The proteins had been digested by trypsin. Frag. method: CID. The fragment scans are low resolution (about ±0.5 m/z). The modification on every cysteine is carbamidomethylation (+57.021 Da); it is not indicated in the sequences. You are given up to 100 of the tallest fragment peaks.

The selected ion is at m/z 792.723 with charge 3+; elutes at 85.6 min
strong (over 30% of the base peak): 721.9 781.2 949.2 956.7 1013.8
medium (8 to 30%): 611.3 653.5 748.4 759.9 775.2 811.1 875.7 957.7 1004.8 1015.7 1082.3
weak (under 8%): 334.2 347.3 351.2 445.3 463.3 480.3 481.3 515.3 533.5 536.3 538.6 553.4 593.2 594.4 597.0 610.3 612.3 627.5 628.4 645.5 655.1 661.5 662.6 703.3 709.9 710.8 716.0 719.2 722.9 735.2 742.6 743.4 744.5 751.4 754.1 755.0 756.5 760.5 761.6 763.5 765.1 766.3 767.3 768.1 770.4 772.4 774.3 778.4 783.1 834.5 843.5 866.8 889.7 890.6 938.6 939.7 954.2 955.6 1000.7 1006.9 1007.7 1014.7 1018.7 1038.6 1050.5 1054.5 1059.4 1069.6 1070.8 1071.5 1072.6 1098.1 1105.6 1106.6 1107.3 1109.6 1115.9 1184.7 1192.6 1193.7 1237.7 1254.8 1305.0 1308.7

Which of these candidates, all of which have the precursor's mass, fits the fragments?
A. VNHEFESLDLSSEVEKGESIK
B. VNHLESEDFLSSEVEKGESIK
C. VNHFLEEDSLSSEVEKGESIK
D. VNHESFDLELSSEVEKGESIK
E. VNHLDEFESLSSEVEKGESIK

VNHEFESLDLSSEVEKGESIK, candidate A. Matched b and y ions per candidate: 32 for A, 23 for B, 25 for C, 25 for D and 25 for E.

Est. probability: 0.99
Annotation: 347.3: y3 +SIK, 533.5: y5 +GE, 661.5: y6 +K, 889.7: y8 +VE, 1018.7: y9 +E, 1105.6: y10 +S, 1192.6: y11 +S, 653.5: y12^2 +L, 811.1: y15^2 +SLD, 875.7: y16^2 +E, 949.2: y17^2 +F, 1013.8: y18^2 +E, 1082.3: y19^2 +H, 721.9: y19^3, 759.9: y20^3 +N, 351.2: b3 +VNH, 480.3: b4 +E, 756.5: b6 +FE, 843.5: b7 +S, 956.7: b8 +L, 1071.5: b9 +D, 1184.7: b10 +L, 1015.7: b18^2, 1004.8: y18-18^2, 662.6: y6 iso1, 890.6: y8 iso1, 957.7: b8 iso1, 1072.6: b9 iso1, 1106.6: y10 iso1, 1193.7: y11 iso1